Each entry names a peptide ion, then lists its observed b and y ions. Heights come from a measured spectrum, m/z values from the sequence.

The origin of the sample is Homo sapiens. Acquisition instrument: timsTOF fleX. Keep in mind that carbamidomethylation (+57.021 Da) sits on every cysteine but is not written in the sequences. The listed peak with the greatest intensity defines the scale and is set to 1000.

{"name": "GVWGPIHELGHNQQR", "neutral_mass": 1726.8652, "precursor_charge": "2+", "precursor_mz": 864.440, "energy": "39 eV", "m_z": [303.18, 431.24, 545.28, 682.34, 739.36, 747.39, 852.44, 876.44, 981.49, 1118.54], "height": [517, 1000, 830, 374, 333, 551, 150, 633, 326, 259], "annotation": ["y2+", "y3+", "y4+", "y5+", "y6+", "b7+", "y7+", "b8+", "y8+", "y9+"]}

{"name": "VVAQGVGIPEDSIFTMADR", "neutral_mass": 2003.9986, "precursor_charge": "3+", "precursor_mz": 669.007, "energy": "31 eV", "m_z": [270.18, 290.15, 361.18, 370.67, 398.24, 427.22, 455.26, 470.73, 492.22, 554.33, 593.27, 611.35, 641.29, 724.44, 740.34, 804.39, 821.49, 853.42, 868.42, 940.46, 950.53, 1055.48, 1065.56, 1152.59, 1184.53, 1265.67, 1281.58, 1412.74], "height": [115, 210, 158, 178, 46, 103, 192, 118, 169, 139, 366, 242, 406, 380, 1000, 103, 56, 139, 34, 76, 34, 62, 59, 134, 149, 103, 62, 27], "annotation": ["b3+", "y2+", "y3+", "y6++", "b4+", "y7++", "b5+", "y8++", "y4+", "b6+", "y5+", "b7+", "y11++", "b8+", "y6+", "y15++", "b9+", "y7+", "y16++", "y8+", "b10+", "y9+", "b11+", "b12+", "y10+", "b13+", "y11+", "b14+"]}

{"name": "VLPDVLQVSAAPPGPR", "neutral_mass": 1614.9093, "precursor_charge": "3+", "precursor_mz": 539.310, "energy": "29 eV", "m_z": [262.15, 425.24, 426.24, 426.25, 523.30, 524.31, 594.34, 637.39, 665.37, 702.39, 752.40, 758.93, 765.45, 851.47, 864.52, 979.53, 1306.71], "height": [1000, 597, 806, 690, 921, 633, 633, 619, 503, 597, 626, 590, 173, 698, 417, 302, 295], "annotation": ["y5++", "b4+", "y9++", "y4+", "y5+", "b5+", "y6+", "b6+", "y7+", "y14++", "y8+", "y15++", "b7+", "y9+", "b8+", "y10+", "y13+"]}

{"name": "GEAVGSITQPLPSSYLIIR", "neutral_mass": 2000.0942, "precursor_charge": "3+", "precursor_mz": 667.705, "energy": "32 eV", "m_z": [258.11, 288.20, 357.18, 474.78, 501.23, 514.37, 531.32, 579.85, 614.31, 677.43, 715.36, 764.47, 843.42, 851.50, 940.47, 948.55, 1053.56, 1061.64, 1158.69, 1387.79], "height": [334, 305, 218, 291, 331, 207, 349, 360, 229, 218, 273, 160, 549, 200, 487, 1000, 182, 80, 334, 160], "annotation": ["b3+", "y2+", "b4+", "y8++", "b6+", "y4+", "y9++", "y10++", "b7+", "y5+", "b8+", "y6+", "b9+", "y7+", "b10+", "y8+", "b11+", "y9+", "y10+", "y12+"]}

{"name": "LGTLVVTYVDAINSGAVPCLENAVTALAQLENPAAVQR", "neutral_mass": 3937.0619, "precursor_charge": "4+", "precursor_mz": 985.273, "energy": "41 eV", "m_z": [402.25, 544.32, 598.82, 641.37, 755.42, 884.46, 946.56, 997.54, 1125.60, 1132.62, 1133.09], "height": [576, 371, 1000, 537, 331, 424, 576, 212, 212, 450, 490], "annotation": ["y3+", "y5+", "y11++", "y6+", "y7+", "y8+", "b9+", "y9+", "y10+", "b11+", "y21++"]}

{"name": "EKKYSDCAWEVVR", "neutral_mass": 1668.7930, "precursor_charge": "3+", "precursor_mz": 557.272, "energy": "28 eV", "m_z": [344.69, 373.26, 380.21, 386.24, 456.20, 491.72, 688.38, 751.36, 759.41, 911.39, 982.43], "height": [545, 461, 593, 234, 317, 1000, 958, 329, 593, 443, 389], "annotation": ["y5++", "y3+", "y6++", "b3+", "b7++", "b8++", "y5+", "b6+", "y6+", "b7+", "b8+"]}

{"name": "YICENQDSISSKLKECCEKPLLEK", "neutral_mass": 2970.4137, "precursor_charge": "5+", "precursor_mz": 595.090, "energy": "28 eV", "m_z": [276.16, 277.15, 437.19, 566.23, 599.38, 680.27, 717.36, 773.90, 837.95, 923.36, 924.98, 1016.54], "height": [258, 773, 1000, 381, 887, 113, 753, 877, 835, 289, 753, 412], "annotation": ["y2+", "b2+", "b3+", "b4+", "y5+", "b5+", "y11++", "y12++", "y13++", "b7+", "y15++", "y8+"]}

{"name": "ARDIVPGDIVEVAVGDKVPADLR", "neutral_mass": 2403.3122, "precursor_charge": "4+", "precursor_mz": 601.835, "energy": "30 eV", "m_z": [278.17, 456.26, 457.26, 469.26, 474.27, 485.77, 535.30, 555.32, 570.82, 571.32, 620.36, 684.88, 709.40, 734.41, 790.95, 824.43, 848.47, 876.98, 925.50, 937.51, 970.53, 1036.58, 1069.60, 1165.62, 1239.71], "height": [201, 310, 310, 494, 281, 512, 506, 988, 483, 414, 402, 483, 305, 1000, 609, 167, 471, 569, 512, 328, 328, 368, 471, 80, 132], "annotation": ["b5++", "b4+", "y8++", "b9++", "y4+", "y9++", "y10++", "b5+", "y11++", "y5+", "y12++", "y13++", "b7+", "y14++", "y15++", "b8+", "y16++", "y17++", "y18++", "b9+", "y9+", "b10+", "y10+", "b11+", "y12+"]}

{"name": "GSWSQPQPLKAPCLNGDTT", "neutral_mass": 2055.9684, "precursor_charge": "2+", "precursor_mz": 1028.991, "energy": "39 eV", "m_z": [546.23, 620.29, 771.34, 877.37, 948.41, 1180.61, 1286.64], "height": [456, 860, 421, 982, 1000, 526, 211], "annotation": ["b5+", "y6+", "b7+", "y8+", "y9+", "b11+", "y12+"]}